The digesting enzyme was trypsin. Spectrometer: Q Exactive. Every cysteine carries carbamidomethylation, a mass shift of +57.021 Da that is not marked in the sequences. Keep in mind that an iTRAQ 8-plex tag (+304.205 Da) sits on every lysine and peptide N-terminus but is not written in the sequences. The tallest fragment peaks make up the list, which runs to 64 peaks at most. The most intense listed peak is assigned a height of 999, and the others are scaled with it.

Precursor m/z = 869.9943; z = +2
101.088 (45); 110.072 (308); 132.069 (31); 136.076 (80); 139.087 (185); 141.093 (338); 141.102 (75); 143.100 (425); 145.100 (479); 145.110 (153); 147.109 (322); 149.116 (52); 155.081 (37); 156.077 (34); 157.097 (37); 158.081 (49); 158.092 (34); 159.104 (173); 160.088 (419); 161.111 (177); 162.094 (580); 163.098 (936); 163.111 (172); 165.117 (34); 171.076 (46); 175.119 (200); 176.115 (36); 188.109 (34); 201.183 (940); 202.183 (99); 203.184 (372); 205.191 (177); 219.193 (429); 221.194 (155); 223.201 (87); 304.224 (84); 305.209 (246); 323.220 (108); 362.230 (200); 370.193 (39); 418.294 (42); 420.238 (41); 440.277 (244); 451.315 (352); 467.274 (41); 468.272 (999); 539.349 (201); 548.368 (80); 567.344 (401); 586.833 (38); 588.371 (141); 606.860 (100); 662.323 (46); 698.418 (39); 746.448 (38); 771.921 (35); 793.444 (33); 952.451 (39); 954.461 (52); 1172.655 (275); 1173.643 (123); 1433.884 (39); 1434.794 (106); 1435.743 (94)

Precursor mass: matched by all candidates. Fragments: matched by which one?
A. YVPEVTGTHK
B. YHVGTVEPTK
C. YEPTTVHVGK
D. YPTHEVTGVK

Candidate A, YVPEVTGTHK. Matched b and y fragment ions: 8 for A, 2 for B, 2 for C and 2 for D.

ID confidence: 0.99
Matched peaks:
b1	468.272
b2	567.344
y1	451.315
immonium H	110.072
y8	1172.655
whole tag	305.209
a1	440.277
a2	539.349
y2	588.371
immonium Y	136.076
y4	746.448
y8++	586.833
b4	793.444